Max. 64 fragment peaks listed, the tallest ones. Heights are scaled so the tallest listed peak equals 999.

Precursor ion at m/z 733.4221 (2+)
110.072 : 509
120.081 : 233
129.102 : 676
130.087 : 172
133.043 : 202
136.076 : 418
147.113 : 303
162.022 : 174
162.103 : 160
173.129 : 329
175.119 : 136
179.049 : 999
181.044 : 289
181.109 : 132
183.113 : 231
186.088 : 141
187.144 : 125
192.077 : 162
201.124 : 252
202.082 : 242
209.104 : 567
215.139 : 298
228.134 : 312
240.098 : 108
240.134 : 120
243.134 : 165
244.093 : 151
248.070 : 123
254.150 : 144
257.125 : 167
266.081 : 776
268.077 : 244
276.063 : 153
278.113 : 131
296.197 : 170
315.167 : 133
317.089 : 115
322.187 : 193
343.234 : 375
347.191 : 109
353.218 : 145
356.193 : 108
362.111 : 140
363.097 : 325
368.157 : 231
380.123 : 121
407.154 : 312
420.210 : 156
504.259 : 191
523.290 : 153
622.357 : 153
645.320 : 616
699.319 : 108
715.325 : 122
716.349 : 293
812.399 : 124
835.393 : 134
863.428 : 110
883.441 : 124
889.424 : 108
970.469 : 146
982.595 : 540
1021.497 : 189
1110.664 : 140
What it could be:
1) AGVQGAPALASTVPVK - 90%
PTMs: none; Monoisotopic mass: 1464.8300 Da; Mass error: -0.3 ppm; Share of listed intensity explained: 16%; Bonds covered: 5 of 15; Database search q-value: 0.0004; Observed mass: 1464.830 Da; Residues the ladder does not order: A1-V3, G5-A6, P7-V13, P14-V15
Explained peaks:
- y1-H2O, 129.102
- y1-NH3, 130.087
- y1, 147.113
- b3, 228.134
- y3, 343.234
- b4, 356.193
- y10, 982.595

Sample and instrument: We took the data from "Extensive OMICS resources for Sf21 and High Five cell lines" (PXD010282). The study's record names Spodoptera frugiperda and Trichoplusia ni. Sample details: strain: Sf21; material: cells; extract: tryptic peptides, high pH reversed-phase prefractionated; method: MaxQuant Andromeda peak list, HCD FTMS. Proteolysis: trypsin. The peak lists were processed by MaxQuant, which moves fragments of known charge to their 1+ m/z.